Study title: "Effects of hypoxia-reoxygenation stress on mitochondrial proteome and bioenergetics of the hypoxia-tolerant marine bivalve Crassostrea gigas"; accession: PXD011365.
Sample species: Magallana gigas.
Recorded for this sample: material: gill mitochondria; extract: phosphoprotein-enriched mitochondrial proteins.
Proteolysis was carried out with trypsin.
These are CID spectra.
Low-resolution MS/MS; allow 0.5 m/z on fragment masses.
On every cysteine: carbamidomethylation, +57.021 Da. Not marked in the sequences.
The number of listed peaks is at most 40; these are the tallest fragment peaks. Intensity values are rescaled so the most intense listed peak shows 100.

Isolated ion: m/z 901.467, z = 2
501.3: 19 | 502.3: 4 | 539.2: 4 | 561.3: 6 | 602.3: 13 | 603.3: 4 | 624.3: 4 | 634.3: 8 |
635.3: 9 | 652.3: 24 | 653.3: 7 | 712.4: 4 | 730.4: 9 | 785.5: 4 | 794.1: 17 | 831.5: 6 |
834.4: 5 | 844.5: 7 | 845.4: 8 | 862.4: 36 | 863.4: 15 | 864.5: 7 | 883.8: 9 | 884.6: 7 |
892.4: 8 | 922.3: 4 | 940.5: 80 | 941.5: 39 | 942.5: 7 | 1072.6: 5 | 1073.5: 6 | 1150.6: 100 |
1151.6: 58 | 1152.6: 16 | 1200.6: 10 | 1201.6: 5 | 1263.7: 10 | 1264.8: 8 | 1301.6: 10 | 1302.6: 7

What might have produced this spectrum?
1. SQYCLPLPLQTPTQR 99%

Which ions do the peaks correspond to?
y10 (1150.6); y8 (940.5); y10 iso1 (1151.6); y8 iso1 (941.5); b7 (862.4); b5 (652.3); y4 (501.3); y13²⁺ (794.1); b7 iso1 (863.4); y5 (602.3); y11 (1263.7); b11 (1301.6); b10 (1200.6); b5-NH3 (635.3); y6 (730.4); p-H2O²⁺ (892.4); b7-NH3 (845.4); b5-H2O (634.3); y11 iso1 (1264.8); b11 iso1 (1302.6); b5 iso1 (653.3); b7-H2O (844.5); b10 iso1 (1201.6); b9 (1072.6); a7 (834.4); b4 (539.2); y4 iso1 (502.3); a5 (624.3); y5 iso1 (603.3)

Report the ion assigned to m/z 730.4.
The peak at m/z 730.4 is y6: the last 6 residues (QTPTQR), charge 1+.

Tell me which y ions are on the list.
y4, y5, y6, y8, y10, y11 and y13.